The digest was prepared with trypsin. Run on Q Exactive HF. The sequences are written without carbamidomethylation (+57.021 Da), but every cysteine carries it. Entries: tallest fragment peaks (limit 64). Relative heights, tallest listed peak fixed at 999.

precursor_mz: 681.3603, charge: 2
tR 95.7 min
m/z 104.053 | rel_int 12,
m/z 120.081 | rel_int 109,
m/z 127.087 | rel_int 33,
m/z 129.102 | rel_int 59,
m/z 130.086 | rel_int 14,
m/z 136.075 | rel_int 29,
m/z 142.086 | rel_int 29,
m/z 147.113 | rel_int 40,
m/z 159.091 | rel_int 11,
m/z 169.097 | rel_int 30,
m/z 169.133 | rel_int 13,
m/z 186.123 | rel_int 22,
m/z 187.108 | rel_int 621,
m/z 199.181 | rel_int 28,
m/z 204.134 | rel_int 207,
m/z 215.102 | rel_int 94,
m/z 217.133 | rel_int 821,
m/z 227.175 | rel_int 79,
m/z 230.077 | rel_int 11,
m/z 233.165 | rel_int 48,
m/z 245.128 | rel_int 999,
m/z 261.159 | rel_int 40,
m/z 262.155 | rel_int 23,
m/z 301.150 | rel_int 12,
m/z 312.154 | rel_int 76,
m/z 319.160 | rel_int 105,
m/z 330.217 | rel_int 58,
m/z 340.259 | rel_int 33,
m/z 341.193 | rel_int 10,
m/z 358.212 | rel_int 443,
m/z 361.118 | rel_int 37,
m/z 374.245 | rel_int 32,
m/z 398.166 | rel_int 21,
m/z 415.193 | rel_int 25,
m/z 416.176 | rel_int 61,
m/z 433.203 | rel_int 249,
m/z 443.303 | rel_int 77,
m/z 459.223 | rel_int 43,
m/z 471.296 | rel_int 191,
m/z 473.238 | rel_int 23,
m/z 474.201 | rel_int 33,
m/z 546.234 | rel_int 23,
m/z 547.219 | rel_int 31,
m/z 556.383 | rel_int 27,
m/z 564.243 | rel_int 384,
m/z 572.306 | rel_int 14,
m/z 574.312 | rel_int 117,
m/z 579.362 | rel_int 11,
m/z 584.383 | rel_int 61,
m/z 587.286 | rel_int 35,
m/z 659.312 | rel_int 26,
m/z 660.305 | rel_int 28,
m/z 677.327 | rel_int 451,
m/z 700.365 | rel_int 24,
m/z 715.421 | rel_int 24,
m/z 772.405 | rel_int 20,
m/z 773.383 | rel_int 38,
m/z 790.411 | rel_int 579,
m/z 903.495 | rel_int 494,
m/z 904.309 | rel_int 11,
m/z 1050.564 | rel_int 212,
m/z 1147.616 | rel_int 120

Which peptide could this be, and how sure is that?
DVPFILLMNDGK, secure, 99%

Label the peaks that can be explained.
imm M: 104.053
imm F: 120.081
y1-H2O: 129.102
y1-NH3: 130.086
y1: 147.113
y2-H2O: 186.123
a2: 187.108
int IL-CO: 199.181
y2: 204.134
b2: 215.102
int PF-CO: 217.133
int IL: 227.175
int ND: 230.077
int FI-CO: 233.165
int PF: 245.128
int FI: 261.159
y3-H2O: 301.150
b3: 312.154
y3: 319.160
int ILL: 340.259
int PFI: 358.212
int MND: 361.118
int FIL: 374.245
y4-H2O: 415.193
y4-NH3: 416.176
y4: 433.203
b4: 459.223
int PFIL: 471.296
int LMND: 474.201
y5-H2O: 546.234
y5-NH3: 547.219
y5: 564.243
b5: 572.306
y10(2+): 574.312
int PFILL: 584.383
y6-H2O: 659.312
y6-NH3: 660.305
y6: 677.327
int PFILLM: 715.421
y7-H2O: 772.405
y7-NH3: 773.383
y7: 790.411
y8: 903.495
y9: 1050.564
y10: 1147.616

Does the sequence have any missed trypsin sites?
Zero.

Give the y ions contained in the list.
y1, y2, y3, y4, y5, y6, y7, y8, y9 and y10.

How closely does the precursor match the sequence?
The theoretical value, m/z 681.3603, yields a relative error of 0.0 ppm.

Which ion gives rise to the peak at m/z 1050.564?
The peak at m/z 1050.564 is y9: the last 9 residues (FILLMNDGK), charge 1+.